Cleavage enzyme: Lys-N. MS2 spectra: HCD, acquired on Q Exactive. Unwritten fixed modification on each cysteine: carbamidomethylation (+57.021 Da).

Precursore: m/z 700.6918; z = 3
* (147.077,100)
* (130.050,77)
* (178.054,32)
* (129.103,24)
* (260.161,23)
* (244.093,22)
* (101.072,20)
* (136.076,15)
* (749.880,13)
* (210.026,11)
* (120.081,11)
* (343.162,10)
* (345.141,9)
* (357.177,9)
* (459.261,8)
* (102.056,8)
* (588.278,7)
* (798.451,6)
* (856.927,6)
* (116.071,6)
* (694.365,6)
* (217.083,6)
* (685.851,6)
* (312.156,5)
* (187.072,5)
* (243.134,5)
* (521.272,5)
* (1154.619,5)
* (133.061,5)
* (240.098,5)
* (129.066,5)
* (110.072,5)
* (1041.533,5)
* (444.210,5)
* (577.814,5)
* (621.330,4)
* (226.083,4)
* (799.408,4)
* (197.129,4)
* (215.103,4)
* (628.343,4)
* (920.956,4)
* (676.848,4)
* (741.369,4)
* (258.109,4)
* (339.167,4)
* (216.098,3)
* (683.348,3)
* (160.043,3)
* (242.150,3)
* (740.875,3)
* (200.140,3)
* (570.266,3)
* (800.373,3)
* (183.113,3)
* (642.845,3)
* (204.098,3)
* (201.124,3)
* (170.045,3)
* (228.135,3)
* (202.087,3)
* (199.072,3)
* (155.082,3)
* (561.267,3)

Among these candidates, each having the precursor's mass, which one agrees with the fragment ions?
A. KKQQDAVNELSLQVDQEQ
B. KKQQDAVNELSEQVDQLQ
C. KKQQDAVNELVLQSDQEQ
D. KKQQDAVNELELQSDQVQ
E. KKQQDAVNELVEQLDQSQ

Option B: KKQQDAVNELSEQVDQLQ. Matched ions (b and y): 9 for A, 15 for B, 8 for C, 8 for D and 8 for E.

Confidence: 99%
Fragment matches:
147.077,y1
260.161,y2
129.103,b2 2+
628.343,b5
798.451,b7
1041.533,b9
521.272,b9 2+
1154.619,b10
577.814,b10 2+
621.330,b11 2+
685.851,b12 2+
749.880,b13 2+
799.408,b14 2+
856.927,b15 2+
920.956,b16 2+
129.066,y1-H2O
130.050,y1-NH3
242.150,y2-H2O
243.134,y2-NH3
676.848,b12-H2O 2+
740.875,b13-H2O 2+
741.369,b13-NH3 2+
183.113,int. LS-H2O
187.072,int. DA
199.072,int. SE-H2O
200.140,int. QV-CO
201.124,int. LS
215.103,int. VD
216.098,int. QD-CO
217.083,int. SE
228.135,int. QV
240.098,int. EQ-H2O
244.093,int. QD
258.109,int. EQ
339.167,int. NEL-H2O
343.162,int. VNE
345.141,int. SEQ
357.177,int. NEL
444.210,int. NELS
101.072,imm. Q
102.056,imm. E